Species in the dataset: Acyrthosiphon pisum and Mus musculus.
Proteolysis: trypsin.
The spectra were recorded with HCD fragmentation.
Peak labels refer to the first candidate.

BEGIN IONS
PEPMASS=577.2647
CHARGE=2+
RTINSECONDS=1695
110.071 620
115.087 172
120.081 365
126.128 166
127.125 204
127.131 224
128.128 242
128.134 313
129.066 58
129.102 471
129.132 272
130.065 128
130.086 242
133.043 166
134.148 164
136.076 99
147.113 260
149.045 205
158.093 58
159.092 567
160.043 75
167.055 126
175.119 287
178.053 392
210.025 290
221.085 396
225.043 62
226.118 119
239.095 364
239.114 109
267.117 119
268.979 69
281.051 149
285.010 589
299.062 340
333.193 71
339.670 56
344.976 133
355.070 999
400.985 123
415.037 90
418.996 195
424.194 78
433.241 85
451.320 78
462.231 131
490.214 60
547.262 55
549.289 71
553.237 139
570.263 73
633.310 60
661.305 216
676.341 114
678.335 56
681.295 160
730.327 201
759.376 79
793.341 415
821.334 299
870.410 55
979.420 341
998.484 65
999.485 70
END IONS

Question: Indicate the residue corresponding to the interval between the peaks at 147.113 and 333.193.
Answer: The step is 186.080; tryptophan (W) has residue mass 186.079 and matches it.

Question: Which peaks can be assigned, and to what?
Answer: y1 +K = 147.113, y2 +W = 333.193, b4 = 547.262, b5 +N = 661.305, b6 +C[Carbamidomethyl] = 821.334, y1-H2O = 129.102, y1-NH3 = 130.086, a5 = 633.310, a6 = 793.341, imm(F) = 120.081, imm(C(cam)) = 133.043, imm(W) = 159.092

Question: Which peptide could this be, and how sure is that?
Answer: FNRENC[Carbamidomethyl]WK - 95%

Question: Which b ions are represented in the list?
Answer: b4, b5 and b6.